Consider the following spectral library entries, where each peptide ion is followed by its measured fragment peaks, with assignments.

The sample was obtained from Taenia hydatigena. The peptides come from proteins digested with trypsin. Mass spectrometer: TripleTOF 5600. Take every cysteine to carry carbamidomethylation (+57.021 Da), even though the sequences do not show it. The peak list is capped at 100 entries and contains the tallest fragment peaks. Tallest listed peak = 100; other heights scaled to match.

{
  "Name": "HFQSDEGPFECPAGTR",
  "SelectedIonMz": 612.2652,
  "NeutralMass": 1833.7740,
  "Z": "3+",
  "mz": [110.072, 120.082, 127.088, 133.050, 136.077, 143.120, 175.120, 187.148, 212.095, 215.143, 217.135, 229.120, 245.132, 257.138, 266.116, 276.132, 277.121, 285.136, 333.193, 345.167, 374.179, 395.193, 401.166, 403.198, 404.224, 413.189, 427.208, 441.176, 467.240, 483.288, 484.258, 488.233, 501.224, 501.279, 501.281, 546.268, 579.235, 587.740, 590.815, 593.270, 597.236, 599.268, 606.304, 609.284, 615.251, 619.292, 642.311, 644.280, 653.324, 661.290, 661.307, 661.311, 666.353, 716.304, 726.291, 744.277, 744.314, 745.298, 755.400, 766.287, 772.328, 773.324, 783.302, 783.325, 784.281, 789.344, 790.354, 790.389, 801.314, 812.450, 856.443, 864.387, 898.367, 901.402, 919.411, 937.400, 937.427, 983.433, 999.444, 1009.426, 1009.449, 1017.428, 1017.448, 1034.439, 1034.470, 1034.480, 1045.408, 1045.446, 1046.430, 1092.496, 1174.465, 1205.540, 1205.618, 1223.332, 1223.622, 1223.698, 1334.510, 1334.519, 1771.851, 1816.771],
  "rel_int": [5, 4, 5, 4, 3, 5, 9, 5, 3, 4, 8, 3, 4, 6, 3, 4, 4, 9, 7, 3, 5, 4, 6, 3, 16, 9, 3, 4, 3, 4, 6, 7, 4, 95, 8, 5, 4, 4, 4, 4, 7, 6, 4, 5, 12, 5, 6, 3, 4, 14, 7, 61, 3, 4, 5, 7, 5, 6, 3, 4, 6, 10, 12, 5, 4, 8, 42, 4, 100, 7, 5, 3, 12, 3, 3, 10, 11, 11, 4, 8, 11, 5, 6, 6, 16, 4, 8, 18, 10, 3, 25, 8, 7, 3, 25, 13, 5, 6, 3, 5],
  "ion": ["H immonium", "F immonium", "", "", "", "", "y1", "", "", "", "", "", "", "a2", "", "internal FQ", "", "b2", "y3", "", "", "", "b7 2+", "", "y4", "b3", "", "b8-NH3 2+", "", "", "y5-NH3", "", "", "y5", "", "", "b10-NH3 2+", "b10 2+", "", "", "b5-H2O", "", "", "", "b5", "", "", "y6-NH3", "", "", "y6", "", "", "", "b6-H2O", "", "", "", "", "", "y7-H2O", "y7-NH3", "b7-H2O", "", "b7-NH3", "", "y7", "", "b7", "", "", "", "b8", "", "y8-H2O", "", "y8", "", "", "", "", "", "y9-NH3", "", "y9", "", "", "b9", "", "", "b10", "", "", "", "", "", "b11", "", "", ""]
}
Certainty: very high

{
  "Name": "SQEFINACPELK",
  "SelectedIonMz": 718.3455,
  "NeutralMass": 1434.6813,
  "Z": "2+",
  "mz": [105.069, 120.082, 127.088, 129.108, 147.111, 181.065, 186.089, 198.095, 199.071, 200.146, 201.120, 216.096, 226.142, 227.104, 229.122, 241.080, 249.124, 259.111, 260.195, 277.116, 287.090, 300.124, 310.100, 317.155, 327.165, 328.105, 328.122, 329.108, 340.183, 342.125, 345.144, 346.111, 352.187, 361.186, 370.130, 375.205, 385.196, 387.131, 389.234, 391.241, 399.153, 403.226, 412.205, 442.194, 446.199, 455.207, 459.242, 463.250, 474.209, 475.183, 486.294, 492.198, 492.217, 500.210, 539.289, 558.282, 559.267, 570.267, 573.294, 575.283, 577.286, 588.270, 590.227, 590.286, 601.294, 605.294, 637.335, 646.305, 646.327, 668.276, 674.345, 679.312, 685.307, 696.855, 700.397, 702.326, 792.364, 814.371, 831.359, 831.398, 847.458, 879.425, 915.332, 927.959, 944.461, 944.499, 948.526, 1052.511, 1091.515, 1091.540, 1091.565, 1091.594, 1202.589, 1220.564, 1220.598, 1220.639, 1221.539, 1418.685, 1435.674, 1435.784],
  "rel_int": [20, 8, 8, 8, 7, 13, 6, 6, 9, 5, 7, 80, 6, 27, 6, 10, 14, 5, 16, 8, 6, 15, 7, 7, 5, 10, 9, 12, 10, 5, 44, 8, 5, 7, 5, 5, 5, 22, 7, 7, 5, 5, 8, 5, 6, 7, 7, 8, 8, 10, 84, 24, 10, 5, 5, 5, 7, 5, 6, 9, 6, 10, 5, 5, 7, 9, 6, 12, 25, 6, 6, 5, 6, 7, 8, 8, 6, 13, 10, 100, 6, 6, 8, 5, 25, 53, 6, 7, 7, 25, 32, 8, 13, 18, 52, 9, 6, 9, 54, 19],
  "ion": ["", "F immonium", "", "", "y1", "", "internal NA", "", "b2-NH3", "", "", "b2", "", "internal PE", "", "", "", "", "y2", "", "", "", "", "", "", "", "", "", "", "", "b3", "", "", "", "", "internal FIN", "", "internal CPE", "y3", "", "", "", "", "", "", "", "", "", "", "b4-NH3", "y4", "", "b4", "", "", "", "", "", "", "", "", "b5-NH3", "", "", "", "b5", "", "", "y5", "", "", "", "", "", "", "", "", "y7-NH3", "", "y7", "", "", "", "", "", "y8", "", "", "", "", "y9", "", "y10-H2O", "", "y10", "", "", "", "", ""]
}
Certainty: very high

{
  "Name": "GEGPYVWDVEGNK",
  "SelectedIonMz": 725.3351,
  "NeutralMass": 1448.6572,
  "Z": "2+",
  "mz": [120.080, 127.088, 129.102, 136.075, 147.115, 155.081, 159.075, 159.088, 187.070, 209.092, 215.101, 226.116, 229.118, 233.128, 235.146, 244.094, 261.122, 261.155, 266.112, 273.127, 277.119, 283.142, 285.089, 286.153, 290.149, 298.142, 301.151, 302.113, 318.146, 318.176, 341.148, 356.157, 360.195, 362.136, 389.215, 394.168, 401.180, 402.171, 412.181, 417.211, 429.176, 429.208, 441.176, 447.184, 447.215, 458.202, 461.211, 476.209, 486.196, 500.249, 502.251, 504.211, 528.248, 530.220, 530.258, 546.282, 557.268, 558.252, 568.234, 575.282, 585.266, 603.267, 632.289, 643.302, 661.282, 661.315, 700.300, 761.360, 771.346, 789.362, 812.342, 829.361, 830.367, 831.351, 847.390, 928.443, 946.457, 946.505, 947.430, 947.485, 1003.443, 1045.510, 1045.558, 1069.474, 1109.503, 1109.541, 1110.480, 1110.524, 1182.555, 1205.566, 1206.585, 1263.571, 1263.612, 1263.618, 1431.634, 1431.682, 1449.660, 1449.751, 1449.811, 1450.609],
  "rel_int": [1, 5, 5, 5, 2, 7, 2, 1, 4, 2, 1, 4, 2, 10, 3, 3, 11, 3, 3, 1, 1, 4, 3, 2, 4, 2, 3, 6, 12, 16, 2, 2, 4, 2, 7, 2, 11, 2, 3, 7, 6, 5, 4, 2, 10, 4, 2, 2, 5, 2, 2, 5, 2, 2, 2, 15, 4, 3, 2, 6, 8, 8, 4, 2, 2, 24, 2, 2, 3, 2, 2, 1, 4, 1, 100, 1, 34, 3, 5, 4, 1, 2, 1, 2, 11, 5, 1, 3, 2, 15, 3, 7, 8, 4, 8, 3, 21, 2, 2, 2],
  "ion": ["", "internal GP-CO", "y1-H2O", "Y immonium", "y1", "internal GP", "a2", "", "b2", "", "internal DV", "", "internal VE", "internal PY-CO", "", "b3", "internal PY", "y2", "", "", "", "", "", "internal VW", "", "", "y3-NH3", "internal WD", "internal GPY", "y3", "b4", "", "", "", "", "", "internal VWD", "", "", "internal GPYV", "", "y4-H2O", "", "internal EGPY", "y4", "", "", "a5", "b5-H2O", "internal VWDV", "", "b5", "", "internal WDVE", "", "y5", "", "", "", "a6", "b6-H2O", "b6", "", "y6-H2O", "", "y6", "", "a7", "b7-H2O", "b7", "", "", "y7-NH3", "", "y7", "y8-H2O", "y8", "", "", "", "b9", "", "", "", "", "y9", "", "", "", "", "y10", "", "y11", "", "", "", "prec", "", "", ""]
}
Certainty: very high

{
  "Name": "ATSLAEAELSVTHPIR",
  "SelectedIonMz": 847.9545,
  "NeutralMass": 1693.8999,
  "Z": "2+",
  "mz": [155.081, 173.094, 175.119, 201.085, 201.122, 224.100, 235.122, 242.111, 242.124, 254.148, 260.124, 263.139, 268.129, 269.159, 272.123, 286.136, 312.150, 327.202, 345.216, 355.193, 357.174, 368.229, 373.211, 383.186, 385.253, 399.215, 416.250, 426.223, 426.239, 444.244, 454.228, 484.233, 505.295, 510.259, 522.311, 522.332, 530.251, 537.255, 555.268, 569.258, 573.282, 574.297, 608.304, 623.343, 623.365, 627.324, 644.330, 668.328, 684.317, 696.344, 711.362, 713.349, 722.420, 722.451, 737.344, 755.345, 762.417, 773.364, 792.425, 809.452, 809.490, 810.437, 816.402, 830.431, 868.430, 920.452, 922.502, 922.531, 922.557, 973.485, 974.521, 1051.580, 1051.611, 1052.606, 1105.608, 1115.635, 1115.669, 1122.582, 1122.623, 1122.676, 1123.567, 1173.598, 1233.667, 1251.615, 1251.650, 1251.671, 1251.693, 1253.671, 1292.658, 1304.687, 1310.633, 1322.687, 1322.726, 1323.674, 1323.763, 1435.785, 1623.831, 1676.894, 1694.909, 1695.797],
  "rel_int": [8, 6, 9, 9, 9, 15, 6, 25, 8, 6, 10, 8, 5, 5, 7, 6, 6, 17, 13, 18, 6, 18, 8, 8, 51, 6, 6, 10, 9, 7, 9, 9, 5, 6, 23, 14, 5, 7, 11, 6, 7, 7, 5, 10, 34, 9, 7, 6, 5, 5, 5, 5, 20, 8, 5, 8, 5, 6, 5, 74, 7, 6, 6, 6, 6, 6, 8, 47, 32, 6, 8, 43, 11, 15, 6, 26, 19, 14, 86, 11, 6, 9, 14, 8, 56, 45, 28, 6, 6, 11, 9, 65, 17, 8, 6, 6, 6, 7, 100, 22],
  "ion": ["b2-H2O", "b2", "y1", "internal AE", "internal SL", "", "", "b3-H2O", "", "", "b3", "", "", "", "internal AEA", "", "", "", "", "b4-H2O", "", "y3-NH3", "b4", "", "y3", "", "a5", "", "b5-H2O", "b5", "", "", "y4-NH3", "", "y4", "", "", "", "b6-H2O", "", "b6", "", "", "", "y5", "", "b7", "", "", "", "", "", "y6", "", "", "b8-H2O", "", "b8", "y7-NH3", "y7", "", "", "", "", "b9-H2O", "", "", "", "y8", "b10", "", "y9", "", "", "y10-NH3", "", "", "", "y10", "", "", "b12", "y11-H2O", "", "", "y11", "", "", "b13-H2O", "y12-H2O", "b13", "", "y12", "", "", "y13", "", "", "prec", ""]
}
Certainty: very high

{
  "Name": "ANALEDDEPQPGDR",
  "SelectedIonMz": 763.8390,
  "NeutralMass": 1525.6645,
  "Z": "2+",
  "mz": [110.073, 129.102, 159.087, 175.121, 186.090, 187.072, 226.118, 257.124, 258.109, 270.110, 272.137, 274.118, 280.130, 299.147, 299.177, 325.186, 335.156, 342.100, 356.167, 384.193, 422.130, 427.191, 444.217, 445.202, 457.176, 482.238, 566.270, 576.260, 615.275, 627.266, 652.310, 669.321, 669.344, 670.372, 671.297, 679.317, 702.297, 711.365, 717.332, 730.290, 758.347, 780.355, 787.331, 797.300, 798.376, 798.404, 799.397, 836.443, 837.454, 892.392, 913.405, 915.417, 923.467, 970.443, 1011.419, 1026.498, 1028.414, 1029.435, 1083.452, 1098.550, 1157.446, 1157.498, 1158.481, 1270.505, 1270.572, 1271.538, 1309.497, 1341.562, 1355.629, 1408.547, 1481.732, 1508.679],
  "rel_int": [9, 9, 9, 15, 20, 13, 9, 63, 14, 13, 9, 9, 9, 9, 12, 20, 12, 11, 9, 9, 9, 15, 100, 14, 11, 9, 10, 9, 11, 9, 14, 51, 61, 11, 9, 9, 9, 14, 9, 13, 11, 24, 11, 11, 24, 27, 8, 15, 17, 9, 46, 6, 9, 9, 11, 7, 31, 26, 7, 11, 54, 31, 20, 11, 17, 9, 5, 12, 4, 4, 16, 50],
  "ion": ["", "", "", "y1", "b2", "", "", "b3", "", "internal PGD", "y2-H2O", "", "", "", "", "", "", "", "", "", "", "y4-NH3", "y4", "", "", "", "", "", "", "y11-NH3 2+", "y6-NH3", "y6", "", "", "y12 2+", "", "", "", "", "", "", "y7-H2O", "", "", "y7", "", "", "", "", "", "y8", "", "", "", "y9-NH3", "", "y9", "", "b10", "", "", "", "", "", "y11", "", "", "", "", "", "", ""]
}
Certainty: very high